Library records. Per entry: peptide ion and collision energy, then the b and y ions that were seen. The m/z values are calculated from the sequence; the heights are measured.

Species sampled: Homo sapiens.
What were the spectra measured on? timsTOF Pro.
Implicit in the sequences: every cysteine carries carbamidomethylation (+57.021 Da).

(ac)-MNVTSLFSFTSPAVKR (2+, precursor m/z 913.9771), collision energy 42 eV
1440.785; 30 y13 | 1339.737; 40 y12 | 1139.621; 97 y10 | 992.552; 60 y9 | 905.520; 36 y8 |
835.402; 57 b7 | 758.452; 71 y7 | 688.333; 45 b6 | 657.404; 26 y6 | 570.372; 61 y5 |
488.217; 43 b4 | 387.170; 100 b3 | 288.101; 77 b2

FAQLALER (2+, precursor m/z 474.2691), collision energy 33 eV
800.462; 70 y7 | 729.425; 54 y6 | 601.367; 20 y5 | 488.283; 100 y4 | 417.246; 29 y3

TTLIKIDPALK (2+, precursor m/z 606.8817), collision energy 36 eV
1066.651; 49 b10 | 1010.661; 26 y9 | 953.567; 8 b9 | 897.577; 52 y8 | 882.529; 39 b8 |
785.477; 42 b7 | 784.493; 59 y7 | 670.450; 55 b6 | 656.398; 35 y6 | 557.366; 22 b5 |
543.314; 43 y5 | 429.271; 46 b4 | 428.287; 100 y4 | 331.234; 80 y3 | 316.187; 75 b3 |
260.197; 82 y2

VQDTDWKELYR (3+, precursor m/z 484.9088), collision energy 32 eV
1110.558; 38 y8 | 1009.510; 14 y7 | 894.483; 31 y6 | 708.404; 30 y5 | 580.309; 25 y4 |
555.783; 56 y8++ | 505.259; 54 y7++ | 451.266; 100 y3 | 338.182; 40 y2 | 228.134; 63 b2

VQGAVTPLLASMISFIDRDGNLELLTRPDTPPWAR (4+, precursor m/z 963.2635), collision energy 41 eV
1599.342; 6 y28++ | 1378.239; 16 b26++ | 1285.161; 55 y22++ | 727.389; 24 y6 | 711.896; 60 y12++ |
556.309; 100 b6 | 455.261; 65 b5 | 356.193; 16 b4 | 285.156; 57 b3 | 228.134; 42 b2

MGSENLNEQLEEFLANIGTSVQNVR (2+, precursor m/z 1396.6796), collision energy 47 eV
1158.623; 26 y11 | 1116.499; 44 b10 | 1087.585; 8 y10 | 973.543; 42 y9 | 860.458; 90 y8 |
803.437; 76 y7 | 702.389; 100 y6 | 632.271; 59 b6 | 516.289; 58 y4 | 274.187; 50 y2